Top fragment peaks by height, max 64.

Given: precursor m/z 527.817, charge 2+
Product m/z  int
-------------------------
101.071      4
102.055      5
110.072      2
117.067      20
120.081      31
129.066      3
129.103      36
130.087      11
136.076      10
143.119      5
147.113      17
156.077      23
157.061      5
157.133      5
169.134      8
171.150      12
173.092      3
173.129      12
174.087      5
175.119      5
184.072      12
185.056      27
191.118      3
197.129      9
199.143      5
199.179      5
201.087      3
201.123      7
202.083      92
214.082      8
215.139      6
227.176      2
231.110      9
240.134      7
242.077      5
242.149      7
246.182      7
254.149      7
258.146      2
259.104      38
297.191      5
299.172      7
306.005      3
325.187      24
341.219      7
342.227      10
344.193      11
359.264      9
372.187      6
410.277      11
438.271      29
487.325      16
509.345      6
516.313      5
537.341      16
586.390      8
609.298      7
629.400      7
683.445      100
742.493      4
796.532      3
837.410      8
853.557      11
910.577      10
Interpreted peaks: {"147.11": "y1 +K", "246.18": "y2 +V", "359.26": "y3 +L", "487.33": "y5 +GA", "586.39": "y6 +V", "683.45": "y7 +P", "342.23": "y7++", "796.53": "y8 +L", "853.56": "y9 +G", "910.58": "y10 +G", "202.08": "b2 +[Carbamidomethyl]-SG", "259.10": "b3 +G", "372.19": "b4 +L", "129.10": "y1-H2O", "130.09": "y1-NH3", "184.07": "b2-H2O", "117.07": "a1", "174.09": "a2", "231.11": "a3", "344.19": "a4", "101.07": "GA-CO internal", "129.07": "GA internal", "169.13": "PV-CO internal", "197.13": "PV internal", "242.15": "GAL internal", "254.15": "PVG internal", "325.19": "GGLP internal", "341.22": "VGAL internal", "438.27": "PVGAL internal", "537.34": "PVGALV internal"}
Proposed peptide: [Carbamidomethyl]-SGGLPVGALVK
Reliability: 0.85
Alternatives: other [0.15]
Chemical formula: C47H83N13O14
Theoretical neutral mass: 1053.6182 Da
Source protein: Probable butyrate kinase (buk, Q18CK3)
Residues: 218-228
Neutral mass: 1053.619 Da
Order taken from the database: G7-A8

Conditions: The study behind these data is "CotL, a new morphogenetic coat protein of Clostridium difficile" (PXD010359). The sample was sourced from Clostridioides difficile 630. Enzymatic digestion was performed using trypsin. Acquisition details: instrument Q Exactive HF, fragmentation HCD.